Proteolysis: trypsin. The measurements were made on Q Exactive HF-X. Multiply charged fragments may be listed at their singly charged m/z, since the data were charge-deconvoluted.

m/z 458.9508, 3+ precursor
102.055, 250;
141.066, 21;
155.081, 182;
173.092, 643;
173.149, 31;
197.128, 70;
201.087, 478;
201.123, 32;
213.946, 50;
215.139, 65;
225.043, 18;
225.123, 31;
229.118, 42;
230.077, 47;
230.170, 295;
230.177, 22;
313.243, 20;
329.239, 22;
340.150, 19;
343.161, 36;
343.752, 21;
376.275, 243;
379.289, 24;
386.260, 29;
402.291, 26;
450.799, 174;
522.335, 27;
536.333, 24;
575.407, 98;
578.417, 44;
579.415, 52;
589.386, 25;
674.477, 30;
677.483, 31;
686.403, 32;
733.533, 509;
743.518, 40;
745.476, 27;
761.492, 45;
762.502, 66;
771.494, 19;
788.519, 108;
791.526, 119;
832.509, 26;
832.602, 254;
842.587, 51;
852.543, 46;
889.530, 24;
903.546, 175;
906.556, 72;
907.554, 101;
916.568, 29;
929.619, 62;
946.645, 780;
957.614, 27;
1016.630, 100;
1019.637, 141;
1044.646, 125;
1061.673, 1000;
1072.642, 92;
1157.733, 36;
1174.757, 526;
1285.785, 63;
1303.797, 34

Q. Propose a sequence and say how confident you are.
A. {"AEIDNVK(+229.16)K(+229.16)": "very strong, 99%"}

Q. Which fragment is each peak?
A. y5 = 1061.673, y4 = 946.645, a2 = 173.092, y6 = 1174.757, y2 = 733.533, b2 = 201.087, intact tag = 230.170, y3 = 832.602, imm E = 102.055, y1 = 376.275, y5-NH3 = 1044.646, y7-H2O = 1285.785, y4-NH3 = 929.619, int(DN) = 230.077, int(ID) = 229.118, int(IDN) = 343.161, y6-NH3 = 1157.733, y7 = 1303.797, int(ID-CO) = 201.123, int(DNVK(+229.16)) = 686.403, y5-H2O^2 = 522.335